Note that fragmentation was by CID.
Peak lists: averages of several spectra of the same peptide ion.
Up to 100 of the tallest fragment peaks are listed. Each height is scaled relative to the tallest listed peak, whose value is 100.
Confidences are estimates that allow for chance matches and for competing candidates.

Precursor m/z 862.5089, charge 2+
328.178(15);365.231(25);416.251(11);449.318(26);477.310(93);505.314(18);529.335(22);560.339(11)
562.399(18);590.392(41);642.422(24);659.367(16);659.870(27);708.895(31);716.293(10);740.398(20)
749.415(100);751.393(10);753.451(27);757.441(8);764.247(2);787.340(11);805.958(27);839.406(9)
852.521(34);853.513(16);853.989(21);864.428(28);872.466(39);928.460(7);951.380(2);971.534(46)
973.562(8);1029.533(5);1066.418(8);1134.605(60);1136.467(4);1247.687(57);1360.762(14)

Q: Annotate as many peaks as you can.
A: 749.42 = y13^2, 477.31 = b4, 1134.61 = y10, 1247.69 = y11, 971.53 = y9, 590.39 = b5, 872.47 = y8, 852.52 = b7, 805.96 = y14^2, 753.45 = b6, 449.32 = a4, 642.42 = y6, 529.34 = y5, 853.99 = precursor-17^2, 740.40 = y13-18^2, 562.40 = a5, 853.51 = b7 iso1, 1360.76 = y12, 416.25 = y4, 757.44 = y7

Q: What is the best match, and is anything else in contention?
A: ILHLLYVDDLLAAVR
Confidence in the match: 0.99